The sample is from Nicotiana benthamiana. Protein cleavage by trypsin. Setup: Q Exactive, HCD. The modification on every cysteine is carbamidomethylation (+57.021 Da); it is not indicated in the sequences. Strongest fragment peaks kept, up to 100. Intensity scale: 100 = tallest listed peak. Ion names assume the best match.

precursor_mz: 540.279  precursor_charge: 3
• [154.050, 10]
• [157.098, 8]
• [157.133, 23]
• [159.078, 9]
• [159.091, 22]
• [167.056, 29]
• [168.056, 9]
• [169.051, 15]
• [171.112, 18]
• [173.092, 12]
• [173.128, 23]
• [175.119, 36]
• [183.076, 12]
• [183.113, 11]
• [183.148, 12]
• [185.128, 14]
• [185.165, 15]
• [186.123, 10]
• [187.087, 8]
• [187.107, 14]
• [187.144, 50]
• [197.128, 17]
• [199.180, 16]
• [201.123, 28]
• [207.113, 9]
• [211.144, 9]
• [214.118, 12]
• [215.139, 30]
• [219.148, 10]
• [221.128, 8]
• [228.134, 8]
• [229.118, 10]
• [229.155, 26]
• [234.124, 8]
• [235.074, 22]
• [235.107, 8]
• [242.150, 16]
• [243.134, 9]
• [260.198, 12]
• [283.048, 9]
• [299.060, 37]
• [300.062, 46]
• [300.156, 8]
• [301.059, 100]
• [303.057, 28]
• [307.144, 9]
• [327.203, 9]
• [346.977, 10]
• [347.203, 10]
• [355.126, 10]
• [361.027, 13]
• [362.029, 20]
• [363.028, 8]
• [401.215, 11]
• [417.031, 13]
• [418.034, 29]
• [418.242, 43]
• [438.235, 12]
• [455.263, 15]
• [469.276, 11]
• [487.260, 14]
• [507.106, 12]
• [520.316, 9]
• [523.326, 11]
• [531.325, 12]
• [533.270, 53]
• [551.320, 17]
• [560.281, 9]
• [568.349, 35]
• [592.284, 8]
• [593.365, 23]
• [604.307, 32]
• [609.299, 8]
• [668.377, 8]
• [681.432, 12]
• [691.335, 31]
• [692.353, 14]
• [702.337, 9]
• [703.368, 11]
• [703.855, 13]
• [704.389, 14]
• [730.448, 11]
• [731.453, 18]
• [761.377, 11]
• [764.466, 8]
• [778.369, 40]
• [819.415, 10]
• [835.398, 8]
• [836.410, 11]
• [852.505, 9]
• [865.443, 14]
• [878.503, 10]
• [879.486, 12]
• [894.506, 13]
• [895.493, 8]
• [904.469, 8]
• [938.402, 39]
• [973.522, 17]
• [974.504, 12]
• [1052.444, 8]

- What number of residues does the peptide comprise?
  It has 16 residues.

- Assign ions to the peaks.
  y5 = 533.270, y4 = 418.242, y8 = 778.369, y9 = 938.402, y1 = 175.119, b6 = 568.349, y6 = 604.307, y7 = 691.335, b2 = 171.112, b6-NH3 = 551.320, b3 = 242.150, b7 = 681.432, y4-NH3 = 401.215, b5 = 469.276, y3 = 347.203, internal INV = 327.203

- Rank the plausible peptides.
  IGAINVLCSSADAATR, secure

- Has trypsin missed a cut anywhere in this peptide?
  Zero.